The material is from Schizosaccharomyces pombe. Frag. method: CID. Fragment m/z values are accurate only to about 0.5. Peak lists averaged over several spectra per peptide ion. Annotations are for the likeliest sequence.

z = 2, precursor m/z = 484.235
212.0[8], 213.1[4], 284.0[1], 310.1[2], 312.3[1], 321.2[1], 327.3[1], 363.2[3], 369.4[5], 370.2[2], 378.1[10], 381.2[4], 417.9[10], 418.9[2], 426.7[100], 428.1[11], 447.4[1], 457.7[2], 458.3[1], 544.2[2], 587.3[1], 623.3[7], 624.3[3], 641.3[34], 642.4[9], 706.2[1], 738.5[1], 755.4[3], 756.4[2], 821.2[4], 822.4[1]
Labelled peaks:
m/z 381.2: y3 +PHK
m/z 641.3: y5 +PY
m/z 755.4: y6 +N
m/z 378.1: y6++
m/z 426.7: y7++ +P
m/z 213.1: b2 +DP
m/z 821.2: b7
m/z 363.2: y3-H2O
m/z 623.3: y5-H2O
m/z 642.4: y5 iso1
m/z 756.4: y6 iso1
Top hit: DPNPYPHK, probability 99%
Modified residues: none
Protein: Lysine--tRNA ligase, cytoplasmic (krs1, Q9UUE6)
Organism: Schizosaccharomyces pombe